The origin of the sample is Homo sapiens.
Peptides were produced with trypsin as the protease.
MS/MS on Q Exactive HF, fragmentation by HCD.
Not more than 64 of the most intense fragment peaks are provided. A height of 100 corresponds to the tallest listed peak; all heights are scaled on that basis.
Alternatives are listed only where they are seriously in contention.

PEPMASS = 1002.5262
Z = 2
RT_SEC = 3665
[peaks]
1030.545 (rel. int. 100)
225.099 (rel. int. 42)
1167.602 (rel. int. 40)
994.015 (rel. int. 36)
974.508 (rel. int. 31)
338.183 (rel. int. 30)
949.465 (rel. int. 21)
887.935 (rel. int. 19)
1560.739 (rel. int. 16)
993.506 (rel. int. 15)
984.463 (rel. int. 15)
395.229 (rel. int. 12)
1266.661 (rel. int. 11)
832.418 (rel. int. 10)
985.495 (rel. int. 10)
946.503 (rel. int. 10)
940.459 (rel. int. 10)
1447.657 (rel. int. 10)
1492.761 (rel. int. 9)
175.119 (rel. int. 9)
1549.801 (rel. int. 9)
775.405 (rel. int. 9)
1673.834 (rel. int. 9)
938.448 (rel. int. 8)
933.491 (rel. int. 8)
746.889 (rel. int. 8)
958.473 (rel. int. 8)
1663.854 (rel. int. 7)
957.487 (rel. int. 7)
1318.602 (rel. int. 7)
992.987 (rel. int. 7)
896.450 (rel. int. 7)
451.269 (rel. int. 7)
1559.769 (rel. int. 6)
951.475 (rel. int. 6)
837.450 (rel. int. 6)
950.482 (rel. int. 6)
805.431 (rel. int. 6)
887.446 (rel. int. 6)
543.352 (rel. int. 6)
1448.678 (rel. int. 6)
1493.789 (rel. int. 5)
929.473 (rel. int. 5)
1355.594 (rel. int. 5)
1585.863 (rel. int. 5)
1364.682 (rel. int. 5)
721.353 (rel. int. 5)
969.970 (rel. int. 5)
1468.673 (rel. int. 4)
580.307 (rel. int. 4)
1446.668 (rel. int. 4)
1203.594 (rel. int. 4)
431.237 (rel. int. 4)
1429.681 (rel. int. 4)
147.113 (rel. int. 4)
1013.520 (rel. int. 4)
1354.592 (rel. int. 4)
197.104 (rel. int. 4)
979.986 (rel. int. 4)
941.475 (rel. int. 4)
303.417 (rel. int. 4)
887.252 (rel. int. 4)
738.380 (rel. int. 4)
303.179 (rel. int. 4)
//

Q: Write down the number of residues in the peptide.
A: Residue count: 18.

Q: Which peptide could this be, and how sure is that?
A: LVQNGPEVHPGANFIQQR (0.99)

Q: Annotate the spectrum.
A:
175.119: y_1
303.179: y_2
431.237: y_3
721.353: b_7-NH3
738.380: b_7
746.889: y_13(2+)
775.405: y_14(2+)
805.431: y_6
832.418: y_15(2+)
837.450: b_8
887.446: y_16-H2O(2+)
887.935: y_16-NH3(2+)
896.450: y_16(2+)
933.491: y_8
957.487: b_9-NH3
974.508: b_9
994.015: precursor-NH3(2+)
1013.520: y_9-NH3
1030.545: y_9
1167.602: y_10
1266.661: y_11
1492.761: y_13
1549.801: y_14
1663.854: y_15

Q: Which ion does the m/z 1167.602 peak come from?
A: Identity of m/z 1167.602: y_10 - the last 10 residues (HPGANFIQQR), charge 1+.

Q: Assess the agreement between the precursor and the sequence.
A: Theory gives m/z 1002.5241; the error is then +2.1 ppm.

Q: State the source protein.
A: DNA-directed RNA polymerase III subunit RPC1 (POLR3A, O14802), residues 407 to 424.

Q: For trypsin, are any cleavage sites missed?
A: The peptide contains none.